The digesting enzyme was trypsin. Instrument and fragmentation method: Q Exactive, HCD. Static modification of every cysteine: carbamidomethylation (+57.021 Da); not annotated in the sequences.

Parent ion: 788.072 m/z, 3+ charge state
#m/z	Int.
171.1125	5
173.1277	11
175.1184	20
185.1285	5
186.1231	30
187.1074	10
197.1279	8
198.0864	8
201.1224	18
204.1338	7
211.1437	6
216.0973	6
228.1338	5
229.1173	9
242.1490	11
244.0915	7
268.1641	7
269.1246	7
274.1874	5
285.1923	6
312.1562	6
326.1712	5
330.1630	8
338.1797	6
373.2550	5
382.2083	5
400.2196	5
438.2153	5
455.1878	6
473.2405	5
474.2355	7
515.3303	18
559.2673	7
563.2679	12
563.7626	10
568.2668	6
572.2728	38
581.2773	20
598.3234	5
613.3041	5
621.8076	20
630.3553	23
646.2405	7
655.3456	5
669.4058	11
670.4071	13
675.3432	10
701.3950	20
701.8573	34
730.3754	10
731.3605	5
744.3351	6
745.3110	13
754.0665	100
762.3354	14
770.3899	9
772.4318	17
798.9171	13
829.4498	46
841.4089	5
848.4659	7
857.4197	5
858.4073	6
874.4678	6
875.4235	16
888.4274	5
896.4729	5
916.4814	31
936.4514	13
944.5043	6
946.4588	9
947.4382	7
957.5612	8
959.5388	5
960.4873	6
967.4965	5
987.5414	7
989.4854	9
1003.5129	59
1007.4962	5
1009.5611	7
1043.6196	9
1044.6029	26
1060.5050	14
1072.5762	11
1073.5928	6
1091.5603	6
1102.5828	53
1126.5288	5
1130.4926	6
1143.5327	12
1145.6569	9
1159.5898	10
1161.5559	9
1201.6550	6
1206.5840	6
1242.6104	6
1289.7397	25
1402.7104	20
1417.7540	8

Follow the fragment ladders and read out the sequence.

The precursor, m/z 788.072 with charge state 3+, has neutral mass 2361.194 Da.

y ladder, read from the C-terminal end, beginning with water plus a proton (19.018):
y1 175.1184: +156.1006 = R
y2 274.1874: +99.0690 = V
y3 373.2550: +99.0676 = V
y5 515.3303: +142.0753 = maybe A + A
y6 630.3553: +115.0250 = D
y7 701.3950: +71.0397 = A
y8 772.4318: +71.0368 = A
y9 829.4498: +57.0180 = G
y10 916.4814: +87.0316 = S
y11 1003.5129: +87.0315 = S
y12 1102.5828: +99.0699 = V
y13 1201.6550: +99.0722 = V
Last y -> MH+ (whole peptide): 1160.55 = an unresolved gap

b series, read from the N-terminus, beginning at a proton (1.007):
b 762.3354: +761.3281 = an unresolved gap
b 875.4235: +113.0881 = L/I
b 946.4588: +71.0353 = A
b 1060.5050: +114.0462 = N
b 1161.5559: +101.0509 = T

Sequence with mass gaps: <761.3281>LANTVVSSGAAD<142.0753>VVR. L stands for leucine or isoleucine, which have the same mass.

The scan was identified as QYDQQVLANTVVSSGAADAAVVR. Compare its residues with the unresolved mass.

The gap of 761.3281 is QYDQQV, calculated 761.334.
The gap of 142.0753 is AA, calculated 142.074.
Calculated mass 2361.192 Da; observed 2361.194 Da.

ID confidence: 99%
Explained peaks: 175.1184 y1, 198.0864 SGA-H2O internal, 216.0973 SGA internal, 242.1490 AAV internal, 274.1874 y2, 373.2550 y3, 400.2196 LANT internal, 515.3303 y5, 630.3553 y6, 646.2405 b5-NH3, 701.3950 y7, 744.3351 b6-H2O, 745.3110 b6-NH3, 762.3354 b6, 772.4318 y8, 829.4498 y9, 857.4197 b7-H2O, 858.4073 b7-NH3, 875.4235 b7, 916.4814 y10, 946.4588 b8, 1003.5129 y11, 1060.5050 b9, 1102.5828 y12, 1143.5327 b10-H2O, 1161.5559 b10, 1201.6550 y13, 1242.6104 b11-H2O